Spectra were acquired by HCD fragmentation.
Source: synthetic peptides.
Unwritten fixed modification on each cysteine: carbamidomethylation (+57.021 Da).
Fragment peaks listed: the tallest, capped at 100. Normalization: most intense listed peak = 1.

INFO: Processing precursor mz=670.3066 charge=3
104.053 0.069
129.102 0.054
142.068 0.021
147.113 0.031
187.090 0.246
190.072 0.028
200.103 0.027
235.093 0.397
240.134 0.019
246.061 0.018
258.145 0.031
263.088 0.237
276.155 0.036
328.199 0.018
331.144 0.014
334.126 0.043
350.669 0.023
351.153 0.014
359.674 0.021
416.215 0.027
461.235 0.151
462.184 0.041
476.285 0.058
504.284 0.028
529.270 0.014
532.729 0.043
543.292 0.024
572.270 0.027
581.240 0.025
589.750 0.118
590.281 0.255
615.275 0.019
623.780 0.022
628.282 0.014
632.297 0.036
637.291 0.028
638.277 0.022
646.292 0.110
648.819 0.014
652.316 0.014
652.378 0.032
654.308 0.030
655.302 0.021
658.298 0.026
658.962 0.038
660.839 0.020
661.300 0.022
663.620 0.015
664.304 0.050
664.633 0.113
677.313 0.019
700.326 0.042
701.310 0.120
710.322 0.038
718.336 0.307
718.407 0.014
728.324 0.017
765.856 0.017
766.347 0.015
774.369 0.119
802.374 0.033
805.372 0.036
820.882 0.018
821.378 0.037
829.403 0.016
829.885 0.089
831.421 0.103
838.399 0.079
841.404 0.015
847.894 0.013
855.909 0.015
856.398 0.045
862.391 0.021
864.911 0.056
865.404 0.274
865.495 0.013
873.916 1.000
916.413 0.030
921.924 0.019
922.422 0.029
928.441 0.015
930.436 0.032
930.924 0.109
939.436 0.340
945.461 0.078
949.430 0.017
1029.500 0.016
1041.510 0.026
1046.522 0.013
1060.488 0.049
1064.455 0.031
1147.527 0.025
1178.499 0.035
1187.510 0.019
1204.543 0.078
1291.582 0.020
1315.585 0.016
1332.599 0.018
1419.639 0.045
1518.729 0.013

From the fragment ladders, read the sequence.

The precursor m/z of 670.3066 at charge 3+ translates to a neutral mass of 2007.898 Da.

y ions, from the C-terminus, starting at water plus a proton (19.018):
y1 147.113: +128.095 = K
y2 276.155: +129.042 = E
y4 461.235: +185.080 = a gap that could be A + N, or G + Q
y6 718.336: +257.101 = a gap that could be A + W, or C(+57.02) + P, or E + Q
y7 831.421: +113.085 = L/I
y8 945.461: +114.040 = N
y9 1060.488: +115.027 = D
y10 1147.527: +87.039 = S
y11 1204.543: +57.016 = G
y12 1332.599: +128.056 = Q
From the end of the y ladder to the whole peptide (MH+): 676.31 = residues left unassigned

b series, reading in from the N-terminus, initial value a proton (1.007):
b2 263.088: +262.081 = a gap that could be D + F, or D + M(+15.99), or M + M
b3 334.126: +71.038 = A
b4 462.184: +128.058 = Q
b5 590.281: +128.097 = K
b6 677.313: +87.032 = S
b7 805.372: +128.059 = Q
b8 862.391: +57.019 = G
b9 949.430: +87.039 = S
b10 1064.455: +115.025 = D
b11 1178.499: +114.044 = N
b12 1291.582: +113.083 = L/I
b13 1419.639: +128.057 = Q

Given the precursor mass, the b ion at 1419.639 and the y ion at 461.235 break bonds that are 129.04 apart: E

Result: <262.081>AQKSQGSDNLQE<185.080>EK, incomplete where a mass is shown. Each L may be isoleucine.

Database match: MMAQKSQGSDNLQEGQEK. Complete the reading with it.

MM weighs 262.081, for the gap of 262.081.
GQ weighs 185.080, for the gap of 185.080.
The peptide's calculated mass is 2007.899 Da.

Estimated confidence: 99%
Assignments: 104.053 [M immonium] | 129.102 [y1-18] | 147.113 [y1] | 200.103 [internal AQ] | 235.093 [a2] | 258.145 [y2-18] | 263.088 [b2] | 276.155 [y2] | 328.199 [internal AQK] | 331.144 [internal MAQ] | 334.126 [b3] | 350.669 [y6-18^2] | 359.674 [y6^2] | 416.215 [y7^2] | 461.235 [y4] | 462.184 [b4] | 532.729 [b10^2] | 572.270 [b5-18] | 581.240 [b11-17^2] | 589.750 [b11^2] | 590.281 [b5] | 637.291 [b12-18^2] | 646.292 [b12^2] | 658.298 [y12-17^2] | 664.304 [precursor-18^3] | 664.633 [precursor-17^3] | 677.313 [b6] | 700.326 [y6-18] | 701.310 [y6-17] | 710.322 [b13^2] | 718.336 [y6] | 765.856 [y14-17^2] | 774.369 [y14^2] | 805.372 [b7] | 829.885 [y15-17^2] | 831.421 [y7] | 838.399 [y15^2] | 862.391 [b8] | 864.911 [y16-18^2] | 865.404 [y16-17^2] | 873.916 [y16^2] | 928.441 [y8-17] | 930.436 [y17-18^2] | 930.924 [y17-17^2] | 939.436 [y17^2] | 945.461 [y8] | 949.430 [b9] | 1060.488 [y9] | 1064.455 [b10] | 1147.527 [y10] | 1178.499 [b11] | 1187.510 [y11-17] | 1204.543 [y11] | 1291.582 [b12] | 1315.585 [y12-17] | 1332.599 [y12] | 1419.639 [b13]